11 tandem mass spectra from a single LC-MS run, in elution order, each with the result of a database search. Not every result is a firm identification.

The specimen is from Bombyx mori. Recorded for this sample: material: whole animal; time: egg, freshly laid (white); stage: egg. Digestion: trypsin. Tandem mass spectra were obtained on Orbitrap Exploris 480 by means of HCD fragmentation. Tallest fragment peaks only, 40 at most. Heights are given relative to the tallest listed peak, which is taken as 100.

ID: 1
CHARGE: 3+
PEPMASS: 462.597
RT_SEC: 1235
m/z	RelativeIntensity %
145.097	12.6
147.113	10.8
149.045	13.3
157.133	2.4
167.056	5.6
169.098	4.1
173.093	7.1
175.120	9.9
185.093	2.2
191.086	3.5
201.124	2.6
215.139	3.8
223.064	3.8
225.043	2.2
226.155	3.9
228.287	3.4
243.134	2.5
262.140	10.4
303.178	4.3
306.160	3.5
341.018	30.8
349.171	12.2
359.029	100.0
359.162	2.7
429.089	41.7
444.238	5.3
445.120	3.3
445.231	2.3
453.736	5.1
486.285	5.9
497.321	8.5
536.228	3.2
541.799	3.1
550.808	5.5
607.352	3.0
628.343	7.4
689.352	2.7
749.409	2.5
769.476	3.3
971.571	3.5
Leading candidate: TAIETTSK(cam)PKPR
ID confidence: medium, 70%
Assignments: a2 at 145.097; b2 at 173.093; y1 at 175.120; b8++ at 445.231; y8++ at 486.285; y4 at 497.321; y9-H2O++ at 541.799; y9++ at 550.808; y10++ at 607.352; y6 at 769.476; y8 at 971.571

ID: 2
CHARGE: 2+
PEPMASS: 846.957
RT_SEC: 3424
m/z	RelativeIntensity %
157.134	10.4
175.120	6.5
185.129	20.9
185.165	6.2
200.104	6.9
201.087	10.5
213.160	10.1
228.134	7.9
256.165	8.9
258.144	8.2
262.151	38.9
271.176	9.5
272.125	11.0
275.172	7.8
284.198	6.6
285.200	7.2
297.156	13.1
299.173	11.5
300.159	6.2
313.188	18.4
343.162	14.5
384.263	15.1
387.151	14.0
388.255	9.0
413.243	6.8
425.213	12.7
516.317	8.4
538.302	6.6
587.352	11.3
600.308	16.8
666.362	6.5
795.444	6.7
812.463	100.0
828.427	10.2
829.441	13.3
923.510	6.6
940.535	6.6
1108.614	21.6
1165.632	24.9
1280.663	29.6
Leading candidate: LAAGVDGPAQPQAQLQK selected as M+1
ID confidence: high, 99%
Assignments: a2 at 157.134; b2 at 185.129; internal AQ at 200.104; internal AGV at 228.134; b3 at 256.165; y2-NH3 at 258.144; internal GVD at 272.125; y2 at 275.172; internal PAQ at 297.156; internal AAGV at 299.173; b4 at 313.188; internal AGVD at 343.162; y3 at 388.255; internal AQPQ at 425.213; y4 at 516.317; internal PQAQL at 538.302; y5 at 587.352; internal PQAQLQ at 666.362; y7-NH3 at 795.444; y7 at 812.463; y10 at 1108.614; y11 at 1165.632; y12 at 1280.663

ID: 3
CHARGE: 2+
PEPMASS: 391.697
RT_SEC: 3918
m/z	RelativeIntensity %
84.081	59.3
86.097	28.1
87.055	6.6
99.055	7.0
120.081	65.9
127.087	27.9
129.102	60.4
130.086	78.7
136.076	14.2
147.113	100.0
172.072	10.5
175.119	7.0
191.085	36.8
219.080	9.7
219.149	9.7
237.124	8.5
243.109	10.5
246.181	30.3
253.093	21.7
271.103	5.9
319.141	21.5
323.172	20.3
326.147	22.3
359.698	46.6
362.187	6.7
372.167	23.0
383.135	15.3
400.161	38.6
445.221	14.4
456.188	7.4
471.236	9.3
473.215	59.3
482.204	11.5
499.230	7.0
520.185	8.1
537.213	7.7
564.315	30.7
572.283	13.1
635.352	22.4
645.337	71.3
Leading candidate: M(ox)AGNFVK
ID confidence: high, 98%
Assignments: imm. K-NH3 at 84.081; imm. N at 87.055; imm. F at 120.081; y1-H2O at 129.102; y1-NH3 at 130.086; y1 at 147.113; a2 at 191.085; b2 at 219.080; internal AGN at 243.109; y2 at 246.181; internal GNF at 319.141; b4-CH4SO at 326.147; precursor-CH4SO++ at 359.698; b5-CH4SO at 473.215; b5-NH3 at 520.185; b5 at 537.213; y5 at 564.315; b6-CH4SO at 572.283; y6 at 635.352

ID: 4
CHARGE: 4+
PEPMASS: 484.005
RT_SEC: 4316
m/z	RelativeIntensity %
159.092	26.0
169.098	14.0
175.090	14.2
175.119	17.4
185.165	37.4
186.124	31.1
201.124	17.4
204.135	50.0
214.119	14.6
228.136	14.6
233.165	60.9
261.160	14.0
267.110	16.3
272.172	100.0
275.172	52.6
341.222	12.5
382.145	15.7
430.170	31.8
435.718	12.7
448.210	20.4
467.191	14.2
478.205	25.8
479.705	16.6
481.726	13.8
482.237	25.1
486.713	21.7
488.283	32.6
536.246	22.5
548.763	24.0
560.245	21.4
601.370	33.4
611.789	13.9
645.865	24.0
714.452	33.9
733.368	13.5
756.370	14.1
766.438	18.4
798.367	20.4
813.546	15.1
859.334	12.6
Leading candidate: FLDEHPGGHEVLINVAGK selected as M+1
ID confidence: fairly high, 90%
Assignments: y2-H2O at 186.124; y2 at 204.135; internal VAG at 228.136; a2 at 233.165; b2 at 261.160; y3 at 275.172; internal LIN at 341.222; internal PGGHE at 478.205; y5 at 488.283; b10++ at 560.245; y6 at 601.370; y13++ at 645.865; y7 at 714.452

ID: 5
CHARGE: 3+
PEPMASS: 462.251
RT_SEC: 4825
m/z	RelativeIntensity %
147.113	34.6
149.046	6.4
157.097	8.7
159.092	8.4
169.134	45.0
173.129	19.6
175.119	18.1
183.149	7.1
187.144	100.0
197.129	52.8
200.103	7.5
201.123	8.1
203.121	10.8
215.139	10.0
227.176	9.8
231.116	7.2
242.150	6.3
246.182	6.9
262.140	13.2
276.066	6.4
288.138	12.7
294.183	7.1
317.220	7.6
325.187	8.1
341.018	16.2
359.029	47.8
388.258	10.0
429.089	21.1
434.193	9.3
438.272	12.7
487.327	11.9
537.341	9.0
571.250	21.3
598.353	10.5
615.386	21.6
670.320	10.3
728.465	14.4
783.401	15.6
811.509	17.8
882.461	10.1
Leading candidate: TIGVMVLVHGDDK selected as M+1
ID confidence: high, 99%
Assignments: y1 at 147.113; internal GV at 157.097; a2 at 187.144; b2-H2O at 197.129; internal VM-CO at 203.121; b2 at 215.139; internal VM at 231.116; y2 at 262.140; internal GVM at 288.138; y4 at 434.193; y5 at 571.250; y6 at 670.320; y7 at 783.401; y8 at 882.461

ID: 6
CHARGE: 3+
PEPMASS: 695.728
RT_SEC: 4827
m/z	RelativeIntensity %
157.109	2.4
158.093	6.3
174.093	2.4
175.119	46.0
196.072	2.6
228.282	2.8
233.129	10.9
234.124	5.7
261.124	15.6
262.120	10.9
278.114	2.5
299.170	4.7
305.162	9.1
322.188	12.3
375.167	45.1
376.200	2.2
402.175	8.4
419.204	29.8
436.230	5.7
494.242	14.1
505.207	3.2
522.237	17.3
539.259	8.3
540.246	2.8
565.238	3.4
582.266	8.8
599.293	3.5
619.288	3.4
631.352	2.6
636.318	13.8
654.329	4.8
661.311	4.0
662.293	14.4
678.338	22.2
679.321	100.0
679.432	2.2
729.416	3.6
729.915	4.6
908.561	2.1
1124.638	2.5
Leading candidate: IGQLSQPVHTDSGIHIILR selected as M+1
ID confidence: medium, 80%
Assignments: y1-H2O at 157.109; y1-NH3 at 158.093; y1 at 175.119; b3 at 299.170; y11++ at 631.352; y13++ at 729.416; y13++ 13C at 729.915; y8 at 908.561; y10 at 1124.638

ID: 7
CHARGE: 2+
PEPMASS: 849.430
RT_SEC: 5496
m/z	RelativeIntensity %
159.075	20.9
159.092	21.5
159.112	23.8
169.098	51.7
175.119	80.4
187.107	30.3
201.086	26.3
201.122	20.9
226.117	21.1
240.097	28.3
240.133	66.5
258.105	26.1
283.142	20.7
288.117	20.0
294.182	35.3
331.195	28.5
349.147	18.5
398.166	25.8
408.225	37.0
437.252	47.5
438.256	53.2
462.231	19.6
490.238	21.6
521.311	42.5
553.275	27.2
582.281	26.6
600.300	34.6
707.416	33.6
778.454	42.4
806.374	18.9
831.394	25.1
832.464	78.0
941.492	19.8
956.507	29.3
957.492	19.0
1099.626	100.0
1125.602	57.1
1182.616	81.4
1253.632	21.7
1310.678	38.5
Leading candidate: VSAEGAGPSYASVLNFK selected as M+1
ID confidence: high, 99%
Assignments: internal SA at 159.075; a2 at 159.112; b2-H2O at 169.098; b2 at 187.107; internal AE at 201.086; internal AGP at 226.117; b3-H2O at 240.133; internal GAGP at 283.142; internal SAE at 288.117; y2 at 294.182; y3 at 408.225; y4 at 521.311; y6 at 707.416; y7 at 778.454; y8 at 941.492; y10 at 1125.602; y11 at 1182.616; y12 at 1253.632; y13 at 1310.678

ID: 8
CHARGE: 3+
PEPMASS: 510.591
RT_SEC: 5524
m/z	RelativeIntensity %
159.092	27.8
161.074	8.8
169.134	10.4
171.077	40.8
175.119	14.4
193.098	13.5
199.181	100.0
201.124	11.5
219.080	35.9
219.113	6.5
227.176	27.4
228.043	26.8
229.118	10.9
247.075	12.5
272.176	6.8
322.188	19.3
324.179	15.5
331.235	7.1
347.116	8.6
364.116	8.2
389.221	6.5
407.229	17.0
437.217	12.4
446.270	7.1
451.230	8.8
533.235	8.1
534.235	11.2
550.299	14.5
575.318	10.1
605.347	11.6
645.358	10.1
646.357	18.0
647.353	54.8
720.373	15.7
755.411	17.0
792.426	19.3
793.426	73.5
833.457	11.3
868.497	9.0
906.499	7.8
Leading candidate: DMVEWLGYKPYK selected as M+1
ID confidence: medium, 80%
Assignments: imm. W at 159.092; a2 at 219.080; b2 at 247.075; y3-H2O at 389.221; y3 at 407.229; y6 at 755.411; y7 at 868.497

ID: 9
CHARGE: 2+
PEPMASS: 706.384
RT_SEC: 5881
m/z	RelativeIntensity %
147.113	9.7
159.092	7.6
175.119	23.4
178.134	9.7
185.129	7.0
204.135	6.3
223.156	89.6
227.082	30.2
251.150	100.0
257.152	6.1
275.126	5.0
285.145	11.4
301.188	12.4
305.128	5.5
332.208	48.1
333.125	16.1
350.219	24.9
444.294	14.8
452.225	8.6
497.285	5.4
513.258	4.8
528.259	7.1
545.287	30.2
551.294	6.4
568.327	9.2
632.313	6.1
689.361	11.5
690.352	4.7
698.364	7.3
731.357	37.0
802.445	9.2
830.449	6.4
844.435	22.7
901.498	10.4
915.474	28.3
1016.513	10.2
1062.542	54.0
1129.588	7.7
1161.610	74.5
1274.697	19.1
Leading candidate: HLVFAIGEPCIGR
ID confidence: fairly high, 90%
Assignments: y1 at 175.119; internal AI at 185.129; a2 at 223.156; b2 at 251.150; b3-H2O at 332.208; b3 at 350.219; b4 at 497.285; y5-NH3 at 528.259; y5 at 545.287; b5 at 568.327; y7 at 731.357; y8 at 844.435; y9 at 915.474; y10 at 1062.542; y11 at 1161.610; y12 at 1274.697

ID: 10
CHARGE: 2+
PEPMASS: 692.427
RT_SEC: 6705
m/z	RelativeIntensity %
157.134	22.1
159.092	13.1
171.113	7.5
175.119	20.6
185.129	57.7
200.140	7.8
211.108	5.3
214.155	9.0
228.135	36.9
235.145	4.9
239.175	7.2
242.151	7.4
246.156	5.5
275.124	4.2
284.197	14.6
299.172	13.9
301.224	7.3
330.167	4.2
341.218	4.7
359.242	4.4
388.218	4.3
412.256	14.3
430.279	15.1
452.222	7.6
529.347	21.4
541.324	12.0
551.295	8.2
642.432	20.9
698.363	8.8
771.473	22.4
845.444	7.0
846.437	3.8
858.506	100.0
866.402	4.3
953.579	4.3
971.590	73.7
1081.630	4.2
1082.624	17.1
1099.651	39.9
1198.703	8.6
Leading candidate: LAVQLSEIVALAR selected as M+1
ID confidence: high, 99%
Assignments: a2 at 157.134; internal AV at 171.113; y1 at 175.119; b2 at 185.129; internal VQ-CO at 200.140; internal QL-CO at 214.155; internal VQ at 228.135; internal QL at 242.151; y2 at 246.156; b3 at 284.197; internal AVQ at 299.172; internal LSE at 330.167; internal VQL at 341.218; y3 at 359.242; b4 at 412.256; y4 at 430.279; y5 at 529.347; y10-H2O++ at 541.324; y6 at 642.432; y7 at 771.473; y8 at 858.506; y9 at 971.590; y10-H2O at 1081.630; y10-NH3 at 1082.624; y10 at 1099.651

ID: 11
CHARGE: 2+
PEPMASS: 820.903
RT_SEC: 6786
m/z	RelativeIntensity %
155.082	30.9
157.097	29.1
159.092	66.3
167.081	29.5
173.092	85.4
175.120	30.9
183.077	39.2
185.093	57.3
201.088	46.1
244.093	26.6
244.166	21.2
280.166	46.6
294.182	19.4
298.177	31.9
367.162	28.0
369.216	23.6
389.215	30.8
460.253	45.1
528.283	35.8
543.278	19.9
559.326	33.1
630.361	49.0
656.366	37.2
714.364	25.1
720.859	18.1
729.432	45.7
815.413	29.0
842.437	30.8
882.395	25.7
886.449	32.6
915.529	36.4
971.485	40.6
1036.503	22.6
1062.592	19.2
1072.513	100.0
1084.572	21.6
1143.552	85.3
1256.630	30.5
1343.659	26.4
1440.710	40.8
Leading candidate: (ac)-SAPSLAGEATWSFFK
ID confidence: medium, 80%
Assignments: internal PS-CO at 157.097; imm. W at 159.092; internal PS-H2O at 167.081; a2 at 173.092; b2-H2O at 183.077; internal PS at 185.093; b2 at 201.088; internal PSL-H2O at 280.166; y2 at 294.182; internal PSL at 298.177; b4-H2O at 367.162; internal APSL at 369.216; y4 at 528.283; y5 at 714.364; y13++ at 720.859; y6 at 815.413; y7 at 886.449; y9 at 1072.513; y10 at 1143.552; y11 at 1256.630; y12 at 1343.659; y13 at 1440.710